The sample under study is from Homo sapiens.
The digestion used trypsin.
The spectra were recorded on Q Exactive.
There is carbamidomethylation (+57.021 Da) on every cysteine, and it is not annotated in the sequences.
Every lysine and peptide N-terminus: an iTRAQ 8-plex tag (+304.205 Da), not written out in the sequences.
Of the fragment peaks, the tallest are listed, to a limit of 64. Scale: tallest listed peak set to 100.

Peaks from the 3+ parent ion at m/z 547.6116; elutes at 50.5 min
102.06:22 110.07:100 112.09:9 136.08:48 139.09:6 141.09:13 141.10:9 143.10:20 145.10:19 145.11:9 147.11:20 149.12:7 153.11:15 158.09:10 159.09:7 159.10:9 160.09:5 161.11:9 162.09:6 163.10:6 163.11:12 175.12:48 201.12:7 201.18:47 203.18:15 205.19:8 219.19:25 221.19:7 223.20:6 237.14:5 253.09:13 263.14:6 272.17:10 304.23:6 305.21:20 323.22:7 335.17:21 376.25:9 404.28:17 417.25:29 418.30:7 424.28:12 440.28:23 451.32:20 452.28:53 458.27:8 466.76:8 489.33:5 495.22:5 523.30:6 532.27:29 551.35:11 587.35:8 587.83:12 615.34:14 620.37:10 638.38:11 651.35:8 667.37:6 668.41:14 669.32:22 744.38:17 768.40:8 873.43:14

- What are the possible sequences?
  FYEEVHDLER
Posterior probability: 0.99

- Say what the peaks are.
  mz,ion
110.07,imm H
452.28,b1
175.12,y1
136.08,imm Y
417.25,y3
532.27,y4
102.06,imm E
669.32,y5
335.17,y5²⁺
744.38,b3
873.43,b4
615.34,b2
253.09,internal-HD
424.28,a1
158.09,y1-NH3
112.09,imm R-NH3
768.40,y6
587.35,a2
495.22,internal-EEVH
237.14,internal-VH

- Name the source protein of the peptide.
  Nucleosome assembly protein 1-like 4 (NAP1L4, Q99733), residues 84 to 93 (shared; other genes: 1).

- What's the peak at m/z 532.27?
  The m/z 532.27 peak is y4, meaning the last 4 residues (DLER), charge 1+.

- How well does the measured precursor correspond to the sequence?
  From the calculated m/z, 547.6122, an error of -1.2 ppm follows.

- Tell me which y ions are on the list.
  y1, y3, y4, y5 and y6.